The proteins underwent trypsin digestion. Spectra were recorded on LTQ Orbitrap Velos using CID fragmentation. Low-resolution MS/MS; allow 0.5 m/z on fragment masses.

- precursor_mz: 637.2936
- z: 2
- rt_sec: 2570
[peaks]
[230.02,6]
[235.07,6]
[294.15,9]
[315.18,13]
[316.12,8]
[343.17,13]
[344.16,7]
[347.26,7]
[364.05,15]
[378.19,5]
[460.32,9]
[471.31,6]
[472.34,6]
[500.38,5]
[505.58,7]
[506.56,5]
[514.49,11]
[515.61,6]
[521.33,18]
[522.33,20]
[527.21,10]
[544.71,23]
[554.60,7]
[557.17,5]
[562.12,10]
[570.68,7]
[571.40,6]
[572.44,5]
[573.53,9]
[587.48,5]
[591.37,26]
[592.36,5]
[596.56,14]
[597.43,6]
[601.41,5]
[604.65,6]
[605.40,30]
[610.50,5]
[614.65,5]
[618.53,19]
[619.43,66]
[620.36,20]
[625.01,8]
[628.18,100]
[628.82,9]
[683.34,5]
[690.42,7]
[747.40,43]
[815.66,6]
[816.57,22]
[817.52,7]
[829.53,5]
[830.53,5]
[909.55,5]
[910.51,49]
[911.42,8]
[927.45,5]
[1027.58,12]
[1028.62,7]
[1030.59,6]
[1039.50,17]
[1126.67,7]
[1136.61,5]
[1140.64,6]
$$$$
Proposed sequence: M[Oxidation]SEYGVMLAEK
How sure: secure
Modifications: oxidation on M1 | Formula: C54H88N12O19S2 | Theoretical neutral mass: 1272.5730 Da | Error: -0.3 ppm | Intensity explained: 40% | Bonds covered: 8 of 10
Annotation: 235.07 -> b2 | 347.26 -> y3 | 364.05 -> b3 | 460.32 -> y4 | 527.21 -> b4 | 591.37 -> y5 | 592.36 -> y5+i | 628.18 -> p-H2O^2 | 683.34 -> b6 | 690.42 -> y6 | 747.40 -> y7 | 909.55 -> b8-H2O | 910.51 -> y8 | 911.42 -> y8+i | 927.45 -> b8 | 1039.50 -> y9 | 1126.67 -> y10